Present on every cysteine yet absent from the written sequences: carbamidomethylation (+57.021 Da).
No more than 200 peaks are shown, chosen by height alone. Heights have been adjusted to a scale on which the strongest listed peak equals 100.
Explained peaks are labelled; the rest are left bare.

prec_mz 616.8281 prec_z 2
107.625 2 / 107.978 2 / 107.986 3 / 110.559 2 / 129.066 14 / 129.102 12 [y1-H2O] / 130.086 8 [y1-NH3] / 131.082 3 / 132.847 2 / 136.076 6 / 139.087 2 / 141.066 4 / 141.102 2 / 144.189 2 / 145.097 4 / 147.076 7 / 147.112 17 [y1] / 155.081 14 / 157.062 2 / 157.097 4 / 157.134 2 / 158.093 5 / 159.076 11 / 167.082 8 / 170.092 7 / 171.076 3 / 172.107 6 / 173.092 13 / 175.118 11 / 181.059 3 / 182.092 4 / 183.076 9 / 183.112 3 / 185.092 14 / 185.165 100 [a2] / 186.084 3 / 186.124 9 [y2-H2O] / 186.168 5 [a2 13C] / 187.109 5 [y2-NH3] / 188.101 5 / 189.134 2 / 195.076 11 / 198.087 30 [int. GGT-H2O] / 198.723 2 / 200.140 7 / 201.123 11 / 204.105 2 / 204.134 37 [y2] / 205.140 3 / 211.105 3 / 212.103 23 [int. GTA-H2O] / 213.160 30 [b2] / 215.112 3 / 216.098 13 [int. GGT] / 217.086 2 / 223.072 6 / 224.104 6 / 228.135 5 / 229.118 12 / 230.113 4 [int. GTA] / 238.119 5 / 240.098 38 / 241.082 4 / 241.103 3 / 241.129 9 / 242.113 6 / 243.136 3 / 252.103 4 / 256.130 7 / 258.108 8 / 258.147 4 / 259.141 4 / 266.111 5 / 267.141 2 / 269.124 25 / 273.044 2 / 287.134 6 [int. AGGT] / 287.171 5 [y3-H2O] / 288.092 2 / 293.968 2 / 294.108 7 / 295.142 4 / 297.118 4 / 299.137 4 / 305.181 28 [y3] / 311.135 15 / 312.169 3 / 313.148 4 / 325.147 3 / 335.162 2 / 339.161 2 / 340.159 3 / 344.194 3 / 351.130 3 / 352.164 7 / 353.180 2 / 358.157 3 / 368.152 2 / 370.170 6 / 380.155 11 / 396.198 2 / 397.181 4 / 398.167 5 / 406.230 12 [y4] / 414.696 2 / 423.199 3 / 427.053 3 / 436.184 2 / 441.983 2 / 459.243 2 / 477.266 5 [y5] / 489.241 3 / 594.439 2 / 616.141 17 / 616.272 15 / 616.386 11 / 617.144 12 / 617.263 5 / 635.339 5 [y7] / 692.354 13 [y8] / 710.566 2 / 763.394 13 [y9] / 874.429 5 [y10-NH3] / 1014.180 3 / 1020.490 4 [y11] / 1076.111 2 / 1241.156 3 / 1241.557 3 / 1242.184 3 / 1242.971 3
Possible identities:
1. LVEQAGGTATTGK - high, 99%
Formula: C51H89N15O20; Calculated mass: 1231.6408 Da; Error: +0.7 ppm; Matched intensity: 40%; Backbone bonds with an ion: 9 of 12; From protein: D-fructose-1,6-bisphosphate 1-phosphohydrolase (MGAL_10B007825, A0A8B6DL23); Location: 152-164; Observed mass: 1231.642 Da; Specificity: one end was not made by the enzyme; Order not fixed by the main ion series: L1-V2, E3-Q4, G7-T8

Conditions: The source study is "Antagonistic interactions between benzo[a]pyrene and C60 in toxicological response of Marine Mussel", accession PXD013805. Derived from Mytilus galloprovincialis. The sample: material: digestive gland. Digestion enzyme: trypsin. The measurements were made on LTQ Orbitrap Velos.